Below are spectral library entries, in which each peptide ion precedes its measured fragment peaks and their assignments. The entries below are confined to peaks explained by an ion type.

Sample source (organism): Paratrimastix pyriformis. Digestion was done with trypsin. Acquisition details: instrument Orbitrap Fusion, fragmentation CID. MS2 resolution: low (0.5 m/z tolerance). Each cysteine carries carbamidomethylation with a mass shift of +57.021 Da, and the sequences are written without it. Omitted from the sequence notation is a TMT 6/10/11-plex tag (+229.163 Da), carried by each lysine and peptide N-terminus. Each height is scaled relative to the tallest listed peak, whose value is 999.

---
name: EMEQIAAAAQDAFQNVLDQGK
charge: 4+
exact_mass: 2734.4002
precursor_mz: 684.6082
x: [338.86, 376.29, 433.24, 434.30, 502.05, 561.20, 562.29, 676.29, 729.89, 732.31, 747.21, 789.47, 790.37, 796.56, 803.46, 832.06, 860.33, 867.91, 974.25, 1002.52]
I: [162, 210, 752, 165, 999, 268, 131, 577, 208, 147, 109, 276, 102, 437, 111, 271, 132, 215, 516, 129]
annotation: ["y4²⁺", "y1", "y2", "y2 isotope", "y7²⁺ or b7²⁺", "y3", "y3 isotope", "y4", "b12²⁺", "y11²⁺", "b4", "y5", "y5 isotope", "y12²⁺", "b13²⁺", "y13²⁺", "b5", "y14²⁺ or b14²⁺", "b16²⁺", "y7 or b7"]
Reliability: high